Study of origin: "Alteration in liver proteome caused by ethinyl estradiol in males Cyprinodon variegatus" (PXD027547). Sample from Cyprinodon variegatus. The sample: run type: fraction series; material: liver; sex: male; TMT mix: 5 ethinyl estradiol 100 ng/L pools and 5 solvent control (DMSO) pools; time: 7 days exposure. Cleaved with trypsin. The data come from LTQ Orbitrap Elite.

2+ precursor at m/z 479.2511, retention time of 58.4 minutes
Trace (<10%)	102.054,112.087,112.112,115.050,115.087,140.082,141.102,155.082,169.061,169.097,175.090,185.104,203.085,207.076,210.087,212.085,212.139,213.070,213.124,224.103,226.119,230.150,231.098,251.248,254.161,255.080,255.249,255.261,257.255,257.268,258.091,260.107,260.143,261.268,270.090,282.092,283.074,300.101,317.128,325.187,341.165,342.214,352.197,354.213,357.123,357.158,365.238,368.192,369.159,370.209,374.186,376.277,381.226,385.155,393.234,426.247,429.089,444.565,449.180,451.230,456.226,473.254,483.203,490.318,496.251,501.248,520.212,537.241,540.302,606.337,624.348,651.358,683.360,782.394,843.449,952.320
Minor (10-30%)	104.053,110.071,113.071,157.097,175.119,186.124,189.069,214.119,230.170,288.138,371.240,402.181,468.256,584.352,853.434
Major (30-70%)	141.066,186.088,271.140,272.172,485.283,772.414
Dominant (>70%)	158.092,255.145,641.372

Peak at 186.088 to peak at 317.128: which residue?
For a gap of 131.040, the match is methionine (M), with residue mass 131.040.

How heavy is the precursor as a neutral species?
Applying (m/z − 1.00728) × 2 yields 956.488 Da.

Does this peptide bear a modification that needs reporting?
No modifications to list.

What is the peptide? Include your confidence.
NAMGVNVPR
Estimated confidence: near certain

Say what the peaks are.
104.053  immonium M
112.087  immonium R-17
157.097  int GV
158.092  a2
169.061  b2-17
175.090  int AM-28
175.119  y1
186.088  b2
186.124  int VN-28
189.069  int MG
203.085  int AM
214.119  int VN
254.161  y2-18
255.145  y2-17
260.107  int AMG
271.140  int GVN
272.172  y2
288.138  int MGV
300.101  b3-17
317.128  b3
354.213  y3-17
357.123  b4-17
370.209  int GVNV
371.240  y3
402.181  int MGVN
468.256  y4-17
485.283  y4
584.352  y5
624.348  y6-17
641.372  y6
772.414  y7
843.449  y8

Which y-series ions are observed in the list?
y1, y2, y3, y4, y5, y6, y7 and y8.